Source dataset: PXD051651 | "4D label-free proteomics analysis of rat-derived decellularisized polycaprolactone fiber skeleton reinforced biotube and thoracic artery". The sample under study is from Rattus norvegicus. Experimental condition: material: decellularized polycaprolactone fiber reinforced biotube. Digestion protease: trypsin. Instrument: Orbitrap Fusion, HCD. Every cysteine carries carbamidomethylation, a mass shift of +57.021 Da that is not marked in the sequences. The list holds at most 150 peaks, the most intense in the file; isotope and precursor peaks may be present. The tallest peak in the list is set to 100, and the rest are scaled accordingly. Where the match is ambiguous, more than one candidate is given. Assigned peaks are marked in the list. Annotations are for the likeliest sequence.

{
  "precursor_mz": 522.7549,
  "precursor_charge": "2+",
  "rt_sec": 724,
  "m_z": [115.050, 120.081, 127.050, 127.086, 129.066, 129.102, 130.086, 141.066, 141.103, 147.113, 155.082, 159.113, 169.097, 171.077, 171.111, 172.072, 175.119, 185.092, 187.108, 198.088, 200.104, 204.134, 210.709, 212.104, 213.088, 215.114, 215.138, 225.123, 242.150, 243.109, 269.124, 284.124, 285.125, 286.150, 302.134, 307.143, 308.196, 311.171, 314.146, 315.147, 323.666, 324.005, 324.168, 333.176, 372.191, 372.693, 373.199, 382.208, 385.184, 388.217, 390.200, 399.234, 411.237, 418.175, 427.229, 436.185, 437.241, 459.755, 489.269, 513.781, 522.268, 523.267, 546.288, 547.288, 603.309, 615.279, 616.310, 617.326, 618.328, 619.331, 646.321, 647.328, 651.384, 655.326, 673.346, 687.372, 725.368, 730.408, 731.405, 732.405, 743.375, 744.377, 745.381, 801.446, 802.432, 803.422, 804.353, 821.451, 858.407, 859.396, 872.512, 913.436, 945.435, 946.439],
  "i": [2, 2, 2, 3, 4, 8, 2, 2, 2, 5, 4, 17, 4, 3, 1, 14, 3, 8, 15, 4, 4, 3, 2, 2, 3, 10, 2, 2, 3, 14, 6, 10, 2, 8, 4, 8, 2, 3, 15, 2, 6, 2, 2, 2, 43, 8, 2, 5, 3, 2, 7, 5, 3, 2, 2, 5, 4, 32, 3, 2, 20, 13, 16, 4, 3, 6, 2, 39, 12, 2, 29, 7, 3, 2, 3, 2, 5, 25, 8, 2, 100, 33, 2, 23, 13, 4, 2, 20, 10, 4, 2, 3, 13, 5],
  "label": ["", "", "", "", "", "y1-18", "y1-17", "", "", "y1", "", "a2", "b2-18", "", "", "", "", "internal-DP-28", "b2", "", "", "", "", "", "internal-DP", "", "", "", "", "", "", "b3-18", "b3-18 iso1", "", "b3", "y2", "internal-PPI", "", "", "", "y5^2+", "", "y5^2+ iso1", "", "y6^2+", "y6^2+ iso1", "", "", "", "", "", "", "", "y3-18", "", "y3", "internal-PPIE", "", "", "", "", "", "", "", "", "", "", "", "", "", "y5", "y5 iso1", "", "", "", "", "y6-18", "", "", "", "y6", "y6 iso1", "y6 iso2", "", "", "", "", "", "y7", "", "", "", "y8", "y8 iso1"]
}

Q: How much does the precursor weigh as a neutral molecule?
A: 1043.495 Da. Working: subtract the proton mass 1.00728 from the m/z, then multiply by 2.

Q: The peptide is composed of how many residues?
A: 9 amino acid residues.

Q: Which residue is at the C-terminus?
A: Lysine (K)

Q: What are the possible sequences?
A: VSDPPIECK
Probability: 0.99
Could also be: -

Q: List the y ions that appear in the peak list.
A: y1, y2, y3, y5, y6, y7 and y8.

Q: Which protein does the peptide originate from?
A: T-cell surface glycoprotein CD4 (Cd4, P05540), residues 151 to 159.

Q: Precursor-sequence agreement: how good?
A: theoretical_mz=522.7551; error=-0.5 ppm.